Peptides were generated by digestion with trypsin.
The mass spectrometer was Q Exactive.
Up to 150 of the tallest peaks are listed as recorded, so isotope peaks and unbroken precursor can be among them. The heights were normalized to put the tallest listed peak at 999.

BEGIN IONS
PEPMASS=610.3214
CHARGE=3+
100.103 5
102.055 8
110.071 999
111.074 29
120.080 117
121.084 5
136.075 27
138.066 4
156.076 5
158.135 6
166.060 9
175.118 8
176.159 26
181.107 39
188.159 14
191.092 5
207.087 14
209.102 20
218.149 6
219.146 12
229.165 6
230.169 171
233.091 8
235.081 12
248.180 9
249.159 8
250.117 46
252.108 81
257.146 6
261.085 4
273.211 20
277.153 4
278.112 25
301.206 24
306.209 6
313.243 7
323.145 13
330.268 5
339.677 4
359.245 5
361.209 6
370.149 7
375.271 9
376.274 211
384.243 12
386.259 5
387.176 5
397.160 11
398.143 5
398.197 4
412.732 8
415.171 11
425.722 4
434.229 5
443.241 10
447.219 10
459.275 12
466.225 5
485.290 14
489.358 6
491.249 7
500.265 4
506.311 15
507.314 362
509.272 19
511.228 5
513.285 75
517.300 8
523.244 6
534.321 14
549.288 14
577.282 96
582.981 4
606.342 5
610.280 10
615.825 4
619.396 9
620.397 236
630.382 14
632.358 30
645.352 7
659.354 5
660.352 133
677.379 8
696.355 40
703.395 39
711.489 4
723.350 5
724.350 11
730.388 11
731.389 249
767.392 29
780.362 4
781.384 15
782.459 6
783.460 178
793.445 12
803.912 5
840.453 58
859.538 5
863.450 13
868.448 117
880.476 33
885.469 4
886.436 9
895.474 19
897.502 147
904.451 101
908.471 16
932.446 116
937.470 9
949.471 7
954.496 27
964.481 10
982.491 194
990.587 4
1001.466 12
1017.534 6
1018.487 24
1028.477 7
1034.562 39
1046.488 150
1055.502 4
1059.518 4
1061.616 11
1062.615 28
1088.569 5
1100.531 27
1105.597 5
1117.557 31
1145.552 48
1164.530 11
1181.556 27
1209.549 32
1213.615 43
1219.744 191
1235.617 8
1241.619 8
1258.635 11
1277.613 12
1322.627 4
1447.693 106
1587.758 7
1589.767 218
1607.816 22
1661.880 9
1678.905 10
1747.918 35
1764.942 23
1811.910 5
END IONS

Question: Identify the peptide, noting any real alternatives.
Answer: [+229.1629]-AM[+15.9949]EFAHNYLMK[+229.1629]
Est. probability: 99%

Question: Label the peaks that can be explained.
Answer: 376.274 = y1 | 507.314 = y2 | 620.397 = y3 | 783.460 = y4 | 897.502 = y5 | 1034.562 = y6 | 1105.597 = y7 | 301.206 = b1 | 577.282 = b3 | 724.350 = b4 | 932.446 = b6 | 1046.488 = b7 | 1209.549 = b8 | 1322.627 = b9 | 359.245 = y1-NH3 | 880.476 = y5-NH3 | 1017.534 = y6-NH3 | 509.272 = y6-NH3 2+ | 1088.569 = y7-NH3 | 384.243 = b2-CH4SO | 513.285 = b3-CH4SO | 660.352 = b4-CH4SO | 731.389 = b5-CH4SO | 868.448 = b6-CH4SO | 982.491 = b7-CH4SO | 1028.477 = b7-H2O | 1145.552 = b8-CH4SO | 1258.635 = b9-CH4SO | 273.211 = a1 | 549.288 = a3 | 696.355 = a4 | 904.451 = a6 | 1018.487 = a7 | 1181.556 = a8 | 181.107 = int AH-CO | 209.102 = int AH | 249.159 = int YL-CO | 250.117 = int NY-CO | 252.108 = int HN | 277.153 = int YL | 278.112 = int NY | 323.145 = int AHN | 415.171 = int HNY | 102.055 = imm. E | 110.071 = imm. H | 120.080 = imm. F | 136.075 = imm. Y | 230.169 = intact tag | 111.074 = imm. H M+1 | 121.084 = imm. F M+1

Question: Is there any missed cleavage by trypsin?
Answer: Missed sites: 0.